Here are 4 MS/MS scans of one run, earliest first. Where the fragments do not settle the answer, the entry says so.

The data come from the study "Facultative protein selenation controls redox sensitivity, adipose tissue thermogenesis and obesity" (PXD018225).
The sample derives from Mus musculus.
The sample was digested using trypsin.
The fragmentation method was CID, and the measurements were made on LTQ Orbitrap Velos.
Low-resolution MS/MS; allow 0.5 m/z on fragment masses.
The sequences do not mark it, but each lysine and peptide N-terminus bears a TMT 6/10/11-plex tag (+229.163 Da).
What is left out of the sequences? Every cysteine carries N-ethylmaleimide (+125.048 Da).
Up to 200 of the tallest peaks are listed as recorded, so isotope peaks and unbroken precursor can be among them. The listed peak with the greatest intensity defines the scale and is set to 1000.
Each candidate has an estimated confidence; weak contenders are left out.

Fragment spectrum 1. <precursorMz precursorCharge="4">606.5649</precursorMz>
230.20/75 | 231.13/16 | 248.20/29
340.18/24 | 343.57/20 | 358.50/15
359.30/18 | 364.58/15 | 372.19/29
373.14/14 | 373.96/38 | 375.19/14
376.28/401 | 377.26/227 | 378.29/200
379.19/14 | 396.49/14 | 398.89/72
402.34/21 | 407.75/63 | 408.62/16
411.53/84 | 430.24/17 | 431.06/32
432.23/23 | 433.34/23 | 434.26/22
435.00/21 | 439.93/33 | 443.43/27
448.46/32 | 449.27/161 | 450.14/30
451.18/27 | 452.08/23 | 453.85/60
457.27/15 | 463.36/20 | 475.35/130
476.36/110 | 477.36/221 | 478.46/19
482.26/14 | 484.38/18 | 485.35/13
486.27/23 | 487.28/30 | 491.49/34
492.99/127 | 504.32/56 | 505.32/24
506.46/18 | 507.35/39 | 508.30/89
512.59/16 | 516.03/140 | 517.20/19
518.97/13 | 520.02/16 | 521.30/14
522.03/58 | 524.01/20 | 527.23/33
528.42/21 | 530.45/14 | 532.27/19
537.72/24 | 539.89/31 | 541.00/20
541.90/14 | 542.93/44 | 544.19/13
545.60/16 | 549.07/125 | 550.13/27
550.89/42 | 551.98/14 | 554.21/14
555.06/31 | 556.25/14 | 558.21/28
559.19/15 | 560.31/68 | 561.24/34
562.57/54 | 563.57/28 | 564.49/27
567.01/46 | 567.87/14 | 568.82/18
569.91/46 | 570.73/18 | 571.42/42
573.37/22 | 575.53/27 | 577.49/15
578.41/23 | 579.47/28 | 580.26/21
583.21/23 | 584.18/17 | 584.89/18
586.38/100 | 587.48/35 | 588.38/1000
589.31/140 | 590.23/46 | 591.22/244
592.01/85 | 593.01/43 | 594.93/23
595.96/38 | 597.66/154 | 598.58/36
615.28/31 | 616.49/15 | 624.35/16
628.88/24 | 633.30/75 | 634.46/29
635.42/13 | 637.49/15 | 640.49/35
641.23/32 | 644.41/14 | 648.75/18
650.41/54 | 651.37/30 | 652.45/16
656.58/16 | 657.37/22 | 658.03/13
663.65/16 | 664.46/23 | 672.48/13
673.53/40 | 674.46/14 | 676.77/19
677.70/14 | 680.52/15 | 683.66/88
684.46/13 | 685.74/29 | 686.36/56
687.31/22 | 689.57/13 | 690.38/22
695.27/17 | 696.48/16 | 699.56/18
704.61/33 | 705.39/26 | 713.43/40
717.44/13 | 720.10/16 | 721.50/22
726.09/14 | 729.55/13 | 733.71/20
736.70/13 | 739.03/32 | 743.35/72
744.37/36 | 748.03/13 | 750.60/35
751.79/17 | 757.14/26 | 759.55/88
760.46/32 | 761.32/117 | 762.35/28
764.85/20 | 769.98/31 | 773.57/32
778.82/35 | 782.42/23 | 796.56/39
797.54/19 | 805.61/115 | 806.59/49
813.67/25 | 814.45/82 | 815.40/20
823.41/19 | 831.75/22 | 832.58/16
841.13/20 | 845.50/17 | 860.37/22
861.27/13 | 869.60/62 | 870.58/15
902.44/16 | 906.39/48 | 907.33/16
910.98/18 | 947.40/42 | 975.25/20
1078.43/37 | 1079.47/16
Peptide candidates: no confident match

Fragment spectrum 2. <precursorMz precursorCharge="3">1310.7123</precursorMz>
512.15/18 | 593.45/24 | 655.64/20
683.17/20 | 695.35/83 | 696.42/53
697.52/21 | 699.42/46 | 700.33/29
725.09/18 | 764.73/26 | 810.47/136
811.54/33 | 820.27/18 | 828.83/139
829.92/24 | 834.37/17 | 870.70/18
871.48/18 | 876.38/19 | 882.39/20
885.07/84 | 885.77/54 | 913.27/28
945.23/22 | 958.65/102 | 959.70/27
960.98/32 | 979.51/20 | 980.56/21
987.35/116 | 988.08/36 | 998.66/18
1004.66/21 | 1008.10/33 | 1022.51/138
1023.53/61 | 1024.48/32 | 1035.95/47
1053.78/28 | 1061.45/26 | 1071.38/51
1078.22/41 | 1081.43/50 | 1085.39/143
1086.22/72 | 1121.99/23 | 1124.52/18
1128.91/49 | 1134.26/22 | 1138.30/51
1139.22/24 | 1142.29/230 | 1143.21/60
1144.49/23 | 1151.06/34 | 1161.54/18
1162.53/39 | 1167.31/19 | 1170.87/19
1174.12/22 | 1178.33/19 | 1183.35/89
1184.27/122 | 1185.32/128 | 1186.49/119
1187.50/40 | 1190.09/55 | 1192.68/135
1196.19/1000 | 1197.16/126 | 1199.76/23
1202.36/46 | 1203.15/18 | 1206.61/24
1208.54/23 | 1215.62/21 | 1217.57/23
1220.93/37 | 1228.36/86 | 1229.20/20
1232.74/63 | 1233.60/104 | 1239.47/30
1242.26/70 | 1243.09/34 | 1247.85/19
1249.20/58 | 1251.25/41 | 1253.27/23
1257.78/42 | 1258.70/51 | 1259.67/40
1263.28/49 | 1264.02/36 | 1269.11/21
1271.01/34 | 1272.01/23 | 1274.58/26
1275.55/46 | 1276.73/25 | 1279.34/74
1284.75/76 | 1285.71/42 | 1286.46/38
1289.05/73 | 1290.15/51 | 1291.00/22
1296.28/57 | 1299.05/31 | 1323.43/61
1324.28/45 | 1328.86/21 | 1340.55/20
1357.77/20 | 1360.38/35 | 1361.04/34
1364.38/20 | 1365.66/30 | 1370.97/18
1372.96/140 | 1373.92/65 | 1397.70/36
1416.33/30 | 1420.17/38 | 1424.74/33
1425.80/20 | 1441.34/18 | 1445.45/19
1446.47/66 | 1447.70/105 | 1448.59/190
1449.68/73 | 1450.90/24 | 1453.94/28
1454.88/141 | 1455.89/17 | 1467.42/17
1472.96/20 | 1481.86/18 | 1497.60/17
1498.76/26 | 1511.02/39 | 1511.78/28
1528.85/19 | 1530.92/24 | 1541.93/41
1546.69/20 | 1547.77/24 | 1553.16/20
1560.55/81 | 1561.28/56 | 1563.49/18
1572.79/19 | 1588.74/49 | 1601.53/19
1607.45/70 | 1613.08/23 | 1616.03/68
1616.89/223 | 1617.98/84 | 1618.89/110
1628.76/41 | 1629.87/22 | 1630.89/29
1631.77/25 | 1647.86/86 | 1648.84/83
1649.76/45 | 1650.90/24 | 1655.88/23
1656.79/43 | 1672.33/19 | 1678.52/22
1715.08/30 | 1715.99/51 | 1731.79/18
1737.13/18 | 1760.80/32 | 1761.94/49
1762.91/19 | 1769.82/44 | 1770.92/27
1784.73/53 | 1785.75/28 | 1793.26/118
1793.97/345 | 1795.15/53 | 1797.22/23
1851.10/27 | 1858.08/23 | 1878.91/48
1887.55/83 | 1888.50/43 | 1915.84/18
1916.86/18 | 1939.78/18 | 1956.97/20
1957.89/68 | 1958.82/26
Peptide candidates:
1) DPQEPIMKEEIFGPVLTVYVYPDDKYR picked at isotope +1	0.50
2) DPQ[+0.9840]EPIMKEEIFGPVLTVYVYPDDKYR	0.45
The 1 Da shift has two readings: isotope or deamidation.
Peak labels (first sequence): 695.35 [y3] | 810.47 [y4] | 1022.51 [y6] | 1447.70 [y9] | 1647.86 [y11] | 1793.26 [y26²⁺] | 1397.70 [b8] | 1655.88 [b10] | 828.83 [b10²⁺] | 885.07 [b11²⁺] | 958.65 [b12²⁺] | 987.35 [b13²⁺] | 1085.39 [b15²⁺] | 1372.96 [b20²⁺] | 1560.55 [b23²⁺] | 1183.35 [b17-H2O²⁺] | 811.54 [y4 M+1] | 1648.84 [y11 M+1]

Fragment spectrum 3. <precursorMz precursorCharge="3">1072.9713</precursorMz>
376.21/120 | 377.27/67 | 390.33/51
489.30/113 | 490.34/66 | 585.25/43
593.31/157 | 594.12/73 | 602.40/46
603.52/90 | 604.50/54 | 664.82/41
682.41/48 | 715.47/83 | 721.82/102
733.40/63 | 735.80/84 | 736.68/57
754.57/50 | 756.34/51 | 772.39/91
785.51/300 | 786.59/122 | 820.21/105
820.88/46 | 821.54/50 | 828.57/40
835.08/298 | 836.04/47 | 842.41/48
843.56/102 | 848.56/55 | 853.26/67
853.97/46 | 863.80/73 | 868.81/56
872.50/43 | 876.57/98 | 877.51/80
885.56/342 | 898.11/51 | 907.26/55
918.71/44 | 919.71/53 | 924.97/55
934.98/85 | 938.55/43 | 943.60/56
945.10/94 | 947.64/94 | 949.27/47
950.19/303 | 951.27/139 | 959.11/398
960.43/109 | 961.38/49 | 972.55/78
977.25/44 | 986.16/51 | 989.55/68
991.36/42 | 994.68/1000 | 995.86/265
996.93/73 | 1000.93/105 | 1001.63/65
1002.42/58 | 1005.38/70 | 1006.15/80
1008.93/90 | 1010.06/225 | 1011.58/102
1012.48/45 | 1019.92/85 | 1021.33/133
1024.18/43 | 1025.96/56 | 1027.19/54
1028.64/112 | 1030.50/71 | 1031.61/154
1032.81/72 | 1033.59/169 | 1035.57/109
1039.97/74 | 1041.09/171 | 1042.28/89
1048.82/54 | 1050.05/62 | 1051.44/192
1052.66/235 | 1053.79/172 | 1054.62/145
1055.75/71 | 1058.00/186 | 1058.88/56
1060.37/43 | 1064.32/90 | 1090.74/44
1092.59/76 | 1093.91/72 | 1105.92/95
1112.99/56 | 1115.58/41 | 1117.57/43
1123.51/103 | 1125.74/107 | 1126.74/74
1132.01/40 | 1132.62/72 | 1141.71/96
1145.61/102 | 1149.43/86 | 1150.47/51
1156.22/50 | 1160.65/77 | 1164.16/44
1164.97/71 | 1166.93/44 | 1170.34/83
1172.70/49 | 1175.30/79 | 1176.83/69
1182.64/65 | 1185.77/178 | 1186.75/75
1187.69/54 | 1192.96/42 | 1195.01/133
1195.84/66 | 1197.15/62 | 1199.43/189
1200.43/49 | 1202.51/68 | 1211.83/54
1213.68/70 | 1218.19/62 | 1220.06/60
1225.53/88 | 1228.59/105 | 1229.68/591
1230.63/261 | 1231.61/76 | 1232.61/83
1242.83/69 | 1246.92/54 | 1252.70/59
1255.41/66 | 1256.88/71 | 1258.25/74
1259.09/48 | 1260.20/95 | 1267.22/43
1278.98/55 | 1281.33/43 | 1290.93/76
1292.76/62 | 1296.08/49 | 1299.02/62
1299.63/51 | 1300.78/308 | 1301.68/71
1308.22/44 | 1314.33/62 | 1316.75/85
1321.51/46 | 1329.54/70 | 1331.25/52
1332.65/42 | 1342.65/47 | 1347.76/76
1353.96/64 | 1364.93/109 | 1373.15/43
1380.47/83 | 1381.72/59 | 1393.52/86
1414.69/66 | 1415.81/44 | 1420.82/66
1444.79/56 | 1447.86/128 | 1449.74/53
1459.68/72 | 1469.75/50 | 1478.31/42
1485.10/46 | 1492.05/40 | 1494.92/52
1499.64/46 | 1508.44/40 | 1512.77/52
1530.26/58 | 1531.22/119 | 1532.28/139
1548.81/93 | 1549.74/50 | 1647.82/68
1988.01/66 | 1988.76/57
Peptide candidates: unknown

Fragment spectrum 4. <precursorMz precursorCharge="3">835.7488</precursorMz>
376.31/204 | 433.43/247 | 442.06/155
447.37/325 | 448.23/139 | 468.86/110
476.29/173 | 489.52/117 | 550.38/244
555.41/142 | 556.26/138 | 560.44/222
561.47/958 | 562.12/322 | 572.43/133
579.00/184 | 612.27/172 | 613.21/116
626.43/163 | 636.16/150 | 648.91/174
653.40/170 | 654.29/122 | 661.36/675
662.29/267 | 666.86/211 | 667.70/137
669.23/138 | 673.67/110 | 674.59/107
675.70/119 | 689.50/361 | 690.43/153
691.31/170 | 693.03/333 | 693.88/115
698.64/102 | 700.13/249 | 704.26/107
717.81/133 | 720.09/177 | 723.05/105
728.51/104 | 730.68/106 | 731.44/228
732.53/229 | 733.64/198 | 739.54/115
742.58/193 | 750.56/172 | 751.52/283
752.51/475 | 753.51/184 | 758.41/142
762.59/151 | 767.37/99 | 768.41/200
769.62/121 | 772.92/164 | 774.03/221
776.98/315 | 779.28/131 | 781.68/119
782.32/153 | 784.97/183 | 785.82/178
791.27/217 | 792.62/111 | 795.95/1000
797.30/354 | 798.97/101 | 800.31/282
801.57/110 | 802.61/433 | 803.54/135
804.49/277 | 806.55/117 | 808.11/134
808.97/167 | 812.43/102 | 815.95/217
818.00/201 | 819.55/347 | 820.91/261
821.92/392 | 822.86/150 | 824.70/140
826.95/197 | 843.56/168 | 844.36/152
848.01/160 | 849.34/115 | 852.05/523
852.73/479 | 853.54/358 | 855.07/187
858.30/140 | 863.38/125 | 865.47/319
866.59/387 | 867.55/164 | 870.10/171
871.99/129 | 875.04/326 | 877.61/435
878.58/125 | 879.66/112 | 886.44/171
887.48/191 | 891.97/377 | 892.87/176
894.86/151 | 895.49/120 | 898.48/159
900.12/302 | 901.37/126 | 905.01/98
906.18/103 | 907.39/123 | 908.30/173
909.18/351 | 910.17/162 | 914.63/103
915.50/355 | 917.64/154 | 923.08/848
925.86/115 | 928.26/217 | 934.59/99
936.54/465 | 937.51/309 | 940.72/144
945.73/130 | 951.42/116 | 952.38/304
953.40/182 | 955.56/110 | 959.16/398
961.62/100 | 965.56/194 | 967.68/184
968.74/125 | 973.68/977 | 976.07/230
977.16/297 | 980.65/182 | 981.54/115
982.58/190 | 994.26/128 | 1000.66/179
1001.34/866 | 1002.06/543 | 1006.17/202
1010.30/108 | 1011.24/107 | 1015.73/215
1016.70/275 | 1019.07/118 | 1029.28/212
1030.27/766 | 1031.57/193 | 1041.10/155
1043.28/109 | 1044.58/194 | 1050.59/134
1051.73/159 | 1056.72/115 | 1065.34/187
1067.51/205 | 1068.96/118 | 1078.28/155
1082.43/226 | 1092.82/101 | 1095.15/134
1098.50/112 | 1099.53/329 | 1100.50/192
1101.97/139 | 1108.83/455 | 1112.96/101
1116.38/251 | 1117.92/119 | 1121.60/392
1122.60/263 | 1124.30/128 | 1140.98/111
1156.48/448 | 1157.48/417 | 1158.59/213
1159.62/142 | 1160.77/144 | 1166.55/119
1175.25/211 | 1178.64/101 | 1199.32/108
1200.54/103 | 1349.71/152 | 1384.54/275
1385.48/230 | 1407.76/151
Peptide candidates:
1) D[-18.0106]VGGIVLANACGPCIGQWDR	0.80
Peak labels: 476.29 [y3] | 661.36 [y5] | 1099.53 [y8] | 1156.48 [y9] | 1384.54 [y10] | 693.03 [y10²⁺] | 728.51 [y11²⁺] | 820.91 [y13²⁺] | 877.61 [y14²⁺] | 653.40 [b5] | 865.47 [b7] | 936.54 [b8] | 1050.59 [b9] | 1121.60 [b10] | 561.47 [b10²⁺] | 1349.71 [b11] | 866.59 [b14²⁺] | 923.08 [b15²⁺] | 1108.83 [b18²⁺] | 752.51 [b6 or b13²⁺] | 662.29 [y5 M+1] | 937.51 [b8 M+1] | 1100.50 [y8 M+1] | 1122.60 [b10 M+1] | 1385.48 [y10 M+1]